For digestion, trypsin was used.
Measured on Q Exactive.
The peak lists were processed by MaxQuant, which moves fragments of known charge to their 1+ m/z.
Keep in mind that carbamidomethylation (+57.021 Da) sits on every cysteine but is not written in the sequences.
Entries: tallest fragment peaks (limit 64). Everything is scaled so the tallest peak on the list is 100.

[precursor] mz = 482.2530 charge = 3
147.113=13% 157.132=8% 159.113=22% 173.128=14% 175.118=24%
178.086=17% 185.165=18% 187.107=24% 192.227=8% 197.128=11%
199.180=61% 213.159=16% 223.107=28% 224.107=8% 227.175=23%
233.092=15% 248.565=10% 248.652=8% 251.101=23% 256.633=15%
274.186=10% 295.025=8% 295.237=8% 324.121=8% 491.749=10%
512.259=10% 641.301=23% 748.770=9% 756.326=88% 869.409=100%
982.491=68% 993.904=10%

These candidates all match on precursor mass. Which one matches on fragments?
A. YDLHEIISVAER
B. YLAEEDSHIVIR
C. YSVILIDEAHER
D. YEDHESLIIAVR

Choice C (YSVILIDEAHER). b and y ions that find a matching peak: 1 for A, 1 for B, 9 for C and 2 for D.

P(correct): 99%
Fragment ions: 159.113 (internal SV-CO), 175.118 (y1), 185.165 (internal VI-CO), 187.107 (internal SV), 199.180 (internal IL-CO), 213.159 (internal VI), 223.107 (a2), 227.175 (internal IL), 233.092 (b2-H2O), 251.101 (b2), 256.633 (y4++), 491.749 (y8++), 512.259 (y4), 641.301 (y5), 756.326 (y6), 869.409 (y7), 982.491 (y8)